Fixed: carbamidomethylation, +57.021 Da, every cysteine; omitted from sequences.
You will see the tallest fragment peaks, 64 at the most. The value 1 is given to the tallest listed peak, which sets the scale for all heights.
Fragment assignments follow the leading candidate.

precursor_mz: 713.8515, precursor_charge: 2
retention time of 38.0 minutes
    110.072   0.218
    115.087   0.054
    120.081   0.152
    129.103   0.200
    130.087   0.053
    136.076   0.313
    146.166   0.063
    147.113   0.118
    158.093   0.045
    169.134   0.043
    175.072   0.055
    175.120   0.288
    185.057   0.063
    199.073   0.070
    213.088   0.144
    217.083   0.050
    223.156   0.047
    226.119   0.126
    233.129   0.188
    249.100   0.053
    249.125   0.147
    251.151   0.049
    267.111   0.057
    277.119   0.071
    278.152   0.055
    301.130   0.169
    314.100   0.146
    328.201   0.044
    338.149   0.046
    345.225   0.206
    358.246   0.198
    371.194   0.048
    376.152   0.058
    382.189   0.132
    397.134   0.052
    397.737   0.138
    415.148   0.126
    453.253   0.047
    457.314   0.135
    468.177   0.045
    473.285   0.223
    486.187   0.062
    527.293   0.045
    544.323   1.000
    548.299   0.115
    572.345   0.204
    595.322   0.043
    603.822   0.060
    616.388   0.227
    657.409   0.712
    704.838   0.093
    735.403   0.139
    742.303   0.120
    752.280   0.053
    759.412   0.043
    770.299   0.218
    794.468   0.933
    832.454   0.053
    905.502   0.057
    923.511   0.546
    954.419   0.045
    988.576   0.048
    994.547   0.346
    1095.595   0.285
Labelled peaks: y1 +R 175.120 | y3 +GL 345.225 | y4 +Q 473.285 | y5 +A 544.323 | y6 +I 657.409 | y7 +H 794.468 | y7^2+ 397.737 | y8 +E 923.511 | y9 +A 994.547 | y10 +T 1095.595 | y10^2+ 548.299 | b7 770.299 | b9 +IA 954.419 | y1-NH3 158.093 | y3-NH3 328.201 | y5-NH3 527.293 | y8-H2O 905.502 | y8-H2O^2+ 453.253 | y11-H2O^2+ 603.822 | b2-H2O 185.057 | b3-H2O 314.100 | b4-H2O 415.148 | b5-H2O 486.187 | a2 175.072 | a7 742.303 | internal-SE-H2O 199.073 | internal-SE 217.083 | internal-HI-CO 223.156 | internal-EH-H2O 249.100 | internal-HI 251.151 | internal-EH 267.111 | internal-AEH 338.149 | immonium H 110.072
Possible identities:
  N[Deamidated]SETAEHIAQGLR (99%)
Mods: deamidation on N1; Precursor mass error: +2.5 ppm; Explained intensity: 65%; Bond coverage: 9 of 12; Source protein: Tyrosine-protein kinase BTK (BTK, Q06187); Position in protein: 603-615; Organism: Homo sapiens; Neutral mass: 1425.688 Da

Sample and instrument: This sample is of Homo sapiens origin. Dissociation method: HCD.